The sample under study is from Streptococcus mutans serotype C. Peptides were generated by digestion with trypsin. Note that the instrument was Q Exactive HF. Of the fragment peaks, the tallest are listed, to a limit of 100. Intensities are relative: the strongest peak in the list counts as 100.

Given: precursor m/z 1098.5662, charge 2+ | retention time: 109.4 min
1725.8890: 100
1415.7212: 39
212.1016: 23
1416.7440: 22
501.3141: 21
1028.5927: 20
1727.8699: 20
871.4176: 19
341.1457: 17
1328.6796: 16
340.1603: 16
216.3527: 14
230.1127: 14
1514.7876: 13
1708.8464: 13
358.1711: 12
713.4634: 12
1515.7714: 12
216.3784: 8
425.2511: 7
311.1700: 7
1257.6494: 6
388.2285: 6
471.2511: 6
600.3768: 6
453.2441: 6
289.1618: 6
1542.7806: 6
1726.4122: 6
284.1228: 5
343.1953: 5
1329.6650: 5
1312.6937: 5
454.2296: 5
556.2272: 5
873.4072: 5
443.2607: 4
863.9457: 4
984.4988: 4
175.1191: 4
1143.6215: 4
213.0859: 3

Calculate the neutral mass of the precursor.
With 1.00728 as the proton mass, (m/z − 1.00728) × 2 = 2195.118 Da.

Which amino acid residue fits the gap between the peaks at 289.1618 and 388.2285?
Spacing 99.0667 -> valine (V), residue mass 99.0684.

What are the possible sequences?
QTAGLPNVSANDWELVLVNR (90%)

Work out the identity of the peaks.
175.12 is y1 | 289.16 is y2 | 388.23 is y3 | 501.31 is y4 | 600.38 is y5 | 713.46 is y6 | 1028.59 is y8 | 1143.62 is y9 | 1257.65 is y10 | 1328.68 is y11 | 1415.72 is y12 | 1514.79 is y13 | 1725.89 is y15 | 230.11 is b2 | 358.17 is b4 | 471.25 is b5 | 1708.85 is y15-NH3 | 212.10 is b2-H2O | 213.09 is b2-NH3 | 284.12 is b3-NH3 | 340.16 is b4-H2O | 341.15 is b4-NH3 | 453.24 is b5-H2O | 454.23 is b5-NH3 | 443.26 is a5 | 311.17 is int. PNV | 343.20 is int. TAGL

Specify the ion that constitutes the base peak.
The ion at m/z 1725.8890 is y15, corresponding to the last 15 residues (PNVSANDWELVLVNR), charge 1+.

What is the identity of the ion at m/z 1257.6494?
m/z 1257.6494 is assigned as y10, that is, the last 10 residues (NDWELVLVNR), charge 1+.

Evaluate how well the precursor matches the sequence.
Calculation gives m/z 1098.5740, hence an error of -7.1 ppm.

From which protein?
D-alanyl-D-alanine carboxypeptidase family protein (IGS65_008015, A0A0A8K896), residues 55 to 74 (not unique: other genes encoding it, 1).